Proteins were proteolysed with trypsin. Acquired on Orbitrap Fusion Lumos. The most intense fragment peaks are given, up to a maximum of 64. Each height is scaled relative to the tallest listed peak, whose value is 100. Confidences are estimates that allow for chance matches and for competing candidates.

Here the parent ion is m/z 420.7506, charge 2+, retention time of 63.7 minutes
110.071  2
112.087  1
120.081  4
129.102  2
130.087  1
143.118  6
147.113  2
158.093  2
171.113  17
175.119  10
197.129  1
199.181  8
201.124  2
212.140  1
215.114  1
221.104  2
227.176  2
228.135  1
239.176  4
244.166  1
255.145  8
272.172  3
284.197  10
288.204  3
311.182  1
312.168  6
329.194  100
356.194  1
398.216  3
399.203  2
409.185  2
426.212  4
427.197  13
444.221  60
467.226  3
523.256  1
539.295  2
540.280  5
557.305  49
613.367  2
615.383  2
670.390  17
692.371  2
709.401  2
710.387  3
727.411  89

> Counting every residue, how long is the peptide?
The peptide has 8 residues.

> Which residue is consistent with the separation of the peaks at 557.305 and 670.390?
The gap comes to 113.085. The residue that fits is leucine or isoleucine (L/I), residue mass 113.084.

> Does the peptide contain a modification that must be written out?
None.

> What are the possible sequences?
LGLGPEVR
Match confidence: 99%
Other contenders: none

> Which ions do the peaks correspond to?
112.087 -> immonium R-NH3; 143.118 -> a2; 158.093 -> y1-NH3; 171.113 -> b2; 175.119 -> y1; 228.135 -> internal GLG; 284.197 -> b3; 539.295 -> y5-H2O; 540.280 -> y5-NH3; 557.305 -> y5; 670.390 -> y6; 709.401 -> y7-H2O; 710.387 -> y7-NH3; 727.411 -> y7

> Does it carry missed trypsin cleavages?
Zero.

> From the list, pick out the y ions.
y1, y5, y6 and y7.

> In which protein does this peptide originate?
Ell-associated factor Eaf (g.15821, A0A1B6FRT3, Cuerna arida), residues 10 to 17.

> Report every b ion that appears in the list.
b2 and b3.